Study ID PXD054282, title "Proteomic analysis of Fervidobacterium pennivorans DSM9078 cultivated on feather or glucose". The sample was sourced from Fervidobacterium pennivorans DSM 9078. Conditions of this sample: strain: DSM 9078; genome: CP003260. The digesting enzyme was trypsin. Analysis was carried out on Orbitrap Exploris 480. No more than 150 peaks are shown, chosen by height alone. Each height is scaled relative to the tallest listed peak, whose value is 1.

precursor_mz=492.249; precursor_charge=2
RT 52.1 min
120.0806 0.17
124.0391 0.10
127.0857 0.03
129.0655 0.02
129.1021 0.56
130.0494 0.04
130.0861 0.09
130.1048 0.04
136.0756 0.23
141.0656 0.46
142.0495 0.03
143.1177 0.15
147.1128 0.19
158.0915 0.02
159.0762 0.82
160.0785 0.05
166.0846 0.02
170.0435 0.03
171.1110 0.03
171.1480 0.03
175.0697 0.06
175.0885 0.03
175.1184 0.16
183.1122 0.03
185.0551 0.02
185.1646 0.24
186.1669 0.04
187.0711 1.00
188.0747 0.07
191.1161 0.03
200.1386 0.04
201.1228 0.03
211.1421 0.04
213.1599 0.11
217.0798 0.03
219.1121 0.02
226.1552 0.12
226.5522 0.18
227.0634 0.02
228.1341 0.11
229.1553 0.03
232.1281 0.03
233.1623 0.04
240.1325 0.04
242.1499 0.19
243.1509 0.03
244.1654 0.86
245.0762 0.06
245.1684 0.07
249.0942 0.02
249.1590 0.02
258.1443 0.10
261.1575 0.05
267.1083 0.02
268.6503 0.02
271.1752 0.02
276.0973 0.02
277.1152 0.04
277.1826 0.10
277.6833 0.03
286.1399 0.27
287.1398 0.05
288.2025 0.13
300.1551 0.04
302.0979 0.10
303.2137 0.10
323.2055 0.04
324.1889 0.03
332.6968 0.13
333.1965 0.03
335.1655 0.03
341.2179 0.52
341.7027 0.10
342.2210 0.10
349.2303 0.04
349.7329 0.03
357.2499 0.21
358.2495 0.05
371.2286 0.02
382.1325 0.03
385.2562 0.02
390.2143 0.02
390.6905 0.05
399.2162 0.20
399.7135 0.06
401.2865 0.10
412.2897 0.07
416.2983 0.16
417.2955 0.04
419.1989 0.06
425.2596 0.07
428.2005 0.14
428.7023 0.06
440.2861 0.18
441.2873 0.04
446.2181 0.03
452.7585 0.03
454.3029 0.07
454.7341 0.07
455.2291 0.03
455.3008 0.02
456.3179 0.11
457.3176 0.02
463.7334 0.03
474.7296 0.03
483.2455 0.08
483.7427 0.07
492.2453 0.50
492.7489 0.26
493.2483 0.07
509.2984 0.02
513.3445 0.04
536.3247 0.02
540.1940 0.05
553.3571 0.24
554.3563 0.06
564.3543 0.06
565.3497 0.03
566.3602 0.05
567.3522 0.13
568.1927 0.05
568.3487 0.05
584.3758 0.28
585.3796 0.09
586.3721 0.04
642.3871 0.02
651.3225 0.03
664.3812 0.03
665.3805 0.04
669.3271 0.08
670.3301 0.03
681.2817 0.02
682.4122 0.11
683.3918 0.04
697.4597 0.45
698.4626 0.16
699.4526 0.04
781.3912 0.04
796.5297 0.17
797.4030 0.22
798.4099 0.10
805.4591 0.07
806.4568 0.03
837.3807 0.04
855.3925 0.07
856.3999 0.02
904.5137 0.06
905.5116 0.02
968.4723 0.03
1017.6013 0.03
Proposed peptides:
- GEDEHLRK: 99%
PTMs: none
Chemical formula: C40H66N14O15
Matched intensity: 36%
Taxon: Fervidobacterium pennivorans
Order taken from the database: none
Fragment ions: 129.10 y1-H2O, 130.09 y1-NH3, 130.10 y1-H2O M+1, 147.11 y1, 159.08 a2, 160.08 a2 M+1, 187.07 b2, 188.07 b2 M+1, 277.18 y4²⁺, 277.68 y4²⁺ M+1, 302.10 b3, 303.21 y2, 332.70 y5-H2O²⁺, 333.20 y5-H2O²⁺ M+1, 341.70 y5²⁺, 382.13 internal-DEH, 390.21 y6-H2O²⁺, 399.22 y6²⁺, 416.30 y3, 419.20 b7²⁺, 454.73 y7-H2O²⁺, 455.23 y7-NH3²⁺, 463.73 y7²⁺, 483.25 p-H2O²⁺, 483.74 p-H2O²⁺ M+1, 492.25 p²⁺, 492.75 p²⁺ M+1, 493.25 p²⁺ M+2, 536.32 y4-NH3, 553.36 y4, 554.36 y4 M+1, 664.38 y5-H2O, 681.28 b6, 837.38 b7